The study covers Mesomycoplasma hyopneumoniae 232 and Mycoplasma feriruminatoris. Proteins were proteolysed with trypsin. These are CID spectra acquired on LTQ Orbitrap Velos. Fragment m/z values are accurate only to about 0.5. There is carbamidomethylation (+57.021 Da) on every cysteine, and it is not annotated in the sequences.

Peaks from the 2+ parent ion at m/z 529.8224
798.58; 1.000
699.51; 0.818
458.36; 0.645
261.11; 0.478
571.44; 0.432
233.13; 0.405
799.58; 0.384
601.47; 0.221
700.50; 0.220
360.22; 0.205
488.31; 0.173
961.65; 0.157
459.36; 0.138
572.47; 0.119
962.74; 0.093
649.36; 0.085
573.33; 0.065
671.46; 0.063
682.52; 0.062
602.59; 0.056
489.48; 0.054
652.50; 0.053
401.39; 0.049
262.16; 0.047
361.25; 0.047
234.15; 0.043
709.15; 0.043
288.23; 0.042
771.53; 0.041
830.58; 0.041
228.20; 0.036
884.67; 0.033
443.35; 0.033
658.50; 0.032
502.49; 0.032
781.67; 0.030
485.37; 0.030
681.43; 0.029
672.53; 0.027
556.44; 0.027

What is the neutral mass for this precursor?
Computed: 1057.630 Da. Method: (m/z − 1.00728) × 2.

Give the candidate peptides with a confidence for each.
#1 PYVQLGLIR	0.99

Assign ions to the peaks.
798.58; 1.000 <y7>
699.51; 0.818 <y6>
458.36; 0.645 <y4>
261.11; 0.478 <b2>
571.44; 0.432 <y5>
233.13; 0.405 <a2>
799.58; 0.384 <y7 M+1>
601.47; 0.221 <b5>
700.50; 0.220 <y6 M+1>
360.22; 0.205 <b3>
488.31; 0.173 <b4>
961.65; 0.157 <y8>
459.36; 0.138 <y4 M+1>
572.47; 0.119 <y5 M+1>
962.74; 0.093 <y8 M+1>
649.36; 0.085 <?>
573.33; 0.065 <?>
671.46; 0.063 <?>
682.52; 0.062 <y6-NH3>
602.59; 0.056 <b5 M+1>
489.48; 0.054 <b4 M+1>
652.50; 0.053 <?>
401.39; 0.049 <y3>
262.16; 0.047 <?>
361.25; 0.047 <b3 M+1>
234.15; 0.043 <?>
709.15; 0.043 <?>
288.23; 0.042 <y2>
771.53; 0.041 <b7>
830.58; 0.041 <?>
228.20; 0.036 <?>
884.67; 0.033 <b8>
443.35; 0.033 <?>
658.50; 0.032 <b6>
502.49; 0.032 <?>
781.67; 0.030 <?>
485.37; 0.030 <?>
681.43; 0.029 <?>
672.53; 0.027 <?>
556.44; 0.027 <?>

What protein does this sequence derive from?
PB1 domain-containing protein (mhp683, Q5ZZM4, Mesomycoplasma hyopneumoniae), residues 350 to 358.

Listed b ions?
b2, b3, b4, b5, b6, b7 and b8.

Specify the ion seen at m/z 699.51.
m/z 699.51, ion y6, the last 6 residues (QLGLIR), charge 1+.

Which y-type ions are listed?
y2, y3, y4, y5, y6, y7 and y8.